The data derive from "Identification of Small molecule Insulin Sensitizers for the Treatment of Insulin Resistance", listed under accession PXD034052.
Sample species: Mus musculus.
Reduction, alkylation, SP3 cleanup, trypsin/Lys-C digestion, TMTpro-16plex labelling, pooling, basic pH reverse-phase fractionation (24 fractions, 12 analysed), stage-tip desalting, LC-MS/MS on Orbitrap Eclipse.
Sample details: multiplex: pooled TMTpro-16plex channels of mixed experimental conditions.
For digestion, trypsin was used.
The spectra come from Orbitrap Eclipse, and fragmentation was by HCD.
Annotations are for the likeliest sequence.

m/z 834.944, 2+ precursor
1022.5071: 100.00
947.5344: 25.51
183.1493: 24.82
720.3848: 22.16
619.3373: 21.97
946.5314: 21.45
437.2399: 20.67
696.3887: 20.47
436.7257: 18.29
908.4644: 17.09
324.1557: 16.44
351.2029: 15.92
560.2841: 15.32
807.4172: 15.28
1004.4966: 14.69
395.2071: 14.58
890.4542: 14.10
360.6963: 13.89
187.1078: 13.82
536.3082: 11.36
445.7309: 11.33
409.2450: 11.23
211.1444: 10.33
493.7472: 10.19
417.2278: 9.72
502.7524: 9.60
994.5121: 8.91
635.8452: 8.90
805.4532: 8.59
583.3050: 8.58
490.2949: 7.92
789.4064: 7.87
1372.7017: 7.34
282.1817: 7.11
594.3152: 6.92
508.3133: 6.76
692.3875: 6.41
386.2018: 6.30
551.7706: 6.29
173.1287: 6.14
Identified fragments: y4 = 437.2399; b2 +[+304.2071]-GQ = 490.2949; b3 +E = 619.3373; b4 +T = 720.3848; b5 +S = 807.4172; b6 +T = 908.4644; b7 +N = 1022.5071; b5-H2O = 789.4064; b6-H2O = 890.4542; b7-H2O = 1004.4966; b11-H2O = 1372.7017; a4 = 692.3875; a7 = 994.5121; PI-CO internal = 183.1493; PI internal = 211.1444; PIA internal = 282.1817
Proposed sequence: [+304.2071]-GQETSTNPIASIF (99%)
Modifications: a TMTpro tag on the N-terminus
Elemental formula: C67[13C]7H118N16[15N]2O25
Explained intensity: 51%
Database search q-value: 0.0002
Observed mass: 1667.873 Da
Cleavage: one end was not made by the enzyme
Order not shown by the fragments: G1-Q2, P8-I9, A10-F13